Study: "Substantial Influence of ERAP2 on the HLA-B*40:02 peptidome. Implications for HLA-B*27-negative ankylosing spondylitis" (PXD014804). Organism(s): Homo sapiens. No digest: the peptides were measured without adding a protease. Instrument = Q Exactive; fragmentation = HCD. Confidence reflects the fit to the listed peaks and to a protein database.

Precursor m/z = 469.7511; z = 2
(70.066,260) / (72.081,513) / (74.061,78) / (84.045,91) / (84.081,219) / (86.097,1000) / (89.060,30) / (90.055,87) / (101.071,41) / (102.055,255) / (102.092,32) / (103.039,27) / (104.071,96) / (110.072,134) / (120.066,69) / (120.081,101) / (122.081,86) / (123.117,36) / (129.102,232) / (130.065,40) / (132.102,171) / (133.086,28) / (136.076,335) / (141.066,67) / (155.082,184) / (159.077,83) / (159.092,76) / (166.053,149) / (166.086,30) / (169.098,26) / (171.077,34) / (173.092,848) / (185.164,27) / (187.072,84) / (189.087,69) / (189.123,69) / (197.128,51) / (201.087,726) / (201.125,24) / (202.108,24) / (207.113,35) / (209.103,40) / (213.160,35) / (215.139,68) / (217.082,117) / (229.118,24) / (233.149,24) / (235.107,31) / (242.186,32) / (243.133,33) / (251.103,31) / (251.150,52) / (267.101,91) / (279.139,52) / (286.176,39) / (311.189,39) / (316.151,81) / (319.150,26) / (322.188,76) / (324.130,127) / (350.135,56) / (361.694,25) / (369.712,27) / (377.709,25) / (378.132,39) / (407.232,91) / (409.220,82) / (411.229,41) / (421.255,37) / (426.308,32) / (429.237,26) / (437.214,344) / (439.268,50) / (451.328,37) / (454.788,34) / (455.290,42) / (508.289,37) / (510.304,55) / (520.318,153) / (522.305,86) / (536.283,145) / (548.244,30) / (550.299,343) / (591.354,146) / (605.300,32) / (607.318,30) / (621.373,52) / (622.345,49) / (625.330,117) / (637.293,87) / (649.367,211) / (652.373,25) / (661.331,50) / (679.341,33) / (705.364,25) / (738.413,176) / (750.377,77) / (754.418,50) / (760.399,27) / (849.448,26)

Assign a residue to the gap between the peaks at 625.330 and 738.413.
The difference is 113.083, which corresponds to leucine or isoleucine (L/I), residue mass 113.084.

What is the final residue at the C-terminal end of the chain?
A, alanine.

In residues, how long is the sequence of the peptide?
The peptide has 9 residues.

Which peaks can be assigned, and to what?
90.055 y1+ +A, 189.123 y2+ +V, 439.268 y4+ +HL, 510.304 y5+ +A, 625.330 y6+ +D, 738.413 y7+ +I, 369.712 y7++, 201.087 b2+ +AE, 637.293 b6+, 319.150 b6++, 750.377 b7+ +L, 849.448 b8+ +V, 421.255 y4-H2O+, 607.318 y6-H2O+, 173.092 a2+, 286.176 a3+, 322.188 int AHL, 324.130 int DAH, 437.214 int IDAH, 72.081 imm(V), 84.045 imm(E-H2O), 86.097 imm(L/I), 102.055 imm(E), 110.072 imm(H)

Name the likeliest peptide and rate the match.
AEIDAHLVA (confidence 0.99)

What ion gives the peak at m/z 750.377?
m/z 750.377 is labelled b7+, which refers to the first 7 residues (AEIDAHL), charge 1+.

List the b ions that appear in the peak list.
b2, b6, b7 and b8.

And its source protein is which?
Proteasome subunit alpha type-6 (PSMA6, P60900), residues 233 to 241.